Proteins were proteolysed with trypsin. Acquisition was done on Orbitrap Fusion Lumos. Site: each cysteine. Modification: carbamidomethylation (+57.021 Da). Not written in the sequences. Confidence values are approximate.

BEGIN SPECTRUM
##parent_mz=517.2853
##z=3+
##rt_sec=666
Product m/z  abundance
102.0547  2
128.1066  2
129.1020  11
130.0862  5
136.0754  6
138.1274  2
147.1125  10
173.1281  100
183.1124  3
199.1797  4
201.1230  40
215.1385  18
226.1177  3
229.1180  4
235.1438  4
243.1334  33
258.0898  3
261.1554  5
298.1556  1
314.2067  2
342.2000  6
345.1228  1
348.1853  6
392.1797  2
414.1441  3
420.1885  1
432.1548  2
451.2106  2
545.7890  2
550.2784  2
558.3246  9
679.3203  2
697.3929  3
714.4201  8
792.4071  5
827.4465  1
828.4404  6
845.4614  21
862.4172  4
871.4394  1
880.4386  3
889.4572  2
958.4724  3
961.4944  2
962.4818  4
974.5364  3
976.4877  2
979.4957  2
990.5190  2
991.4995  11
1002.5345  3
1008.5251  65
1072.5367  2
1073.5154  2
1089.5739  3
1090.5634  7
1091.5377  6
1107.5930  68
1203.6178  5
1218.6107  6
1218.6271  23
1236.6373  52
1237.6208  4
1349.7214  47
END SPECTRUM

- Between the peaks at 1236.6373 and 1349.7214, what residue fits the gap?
  Between the peaks lies a gap of 113.0841, matching leucine or isoleucine (L/I), for which the residue mass is 113.0841.

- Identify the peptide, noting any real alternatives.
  {"SLIEVYMRPLSNK": 0.99}

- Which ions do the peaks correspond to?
  102.05 = imm. E; 129.10 = y1-H2O; 130.09 = y1-NH3; 136.08 = imm. Y; 147.11 = y1; 173.13 = a2; 183.11 = b2-H2O; 201.12 = b2; 215.14 = internal IE-CO; 229.12 = internal EV; 243.13 = internal IE; 261.16 = y2; 314.21 = b3; 342.20 = internal IEV; 348.19 = y3; 392.18 = internal EVY; 451.21 = internal YMR; 545.79 = y9-NH3++; 550.28 = internal VYMR; 558.32 = y5; 697.39 = y6-NH3; 714.42 = y6; 827.45 = y7-H2O; 828.44 = y7-NH3; 845.46 = y7; 990.52 = y8-H2O; 991.50 = y8-NH3; 1008.53 = y8; 1089.57 = b9; 1090.56 = y9-NH3; 1107.59 = y9; 1218.63 = y10-H2O; 1236.64 = y10; 1349.72 = y11

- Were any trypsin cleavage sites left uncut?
  It has none.